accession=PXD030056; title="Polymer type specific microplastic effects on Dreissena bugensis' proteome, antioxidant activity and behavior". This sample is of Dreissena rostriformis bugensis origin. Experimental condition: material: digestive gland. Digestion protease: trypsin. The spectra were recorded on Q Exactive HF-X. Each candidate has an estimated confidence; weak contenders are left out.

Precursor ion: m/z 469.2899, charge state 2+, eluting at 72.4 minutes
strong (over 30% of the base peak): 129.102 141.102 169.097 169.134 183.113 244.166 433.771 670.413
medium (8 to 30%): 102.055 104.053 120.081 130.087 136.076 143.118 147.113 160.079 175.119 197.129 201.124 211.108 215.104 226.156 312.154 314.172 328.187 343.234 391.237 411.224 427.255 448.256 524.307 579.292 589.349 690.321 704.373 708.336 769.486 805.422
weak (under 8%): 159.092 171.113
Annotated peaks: 147.113 y1, 244.166 y2, 343.234 y3, 670.413 y6, 769.486 y7, 433.771 y8++, 169.097 b2, 129.102 y1-H2O, 130.087 y1-NH3, 226.156 y2-H2O, 141.102 a2, 312.154 internal PVD, 314.172 internal VDV, 328.187 internal DVI, 411.224 internal PVDV, 427.255 internal VDVI, 524.307 internal PVDVI
Leading candidate: APVDVIVPK, near certain
PTMs: none; Theoretical neutral mass: 936.5644 Da; Explained intensity: 58%; Cleavages seen: 6 of 8; Protein: Large ribosomal subunit protein uL10 (DPMN_073037, A0A9D4HDA6); Residues whose order the peaks leave open: D4-I6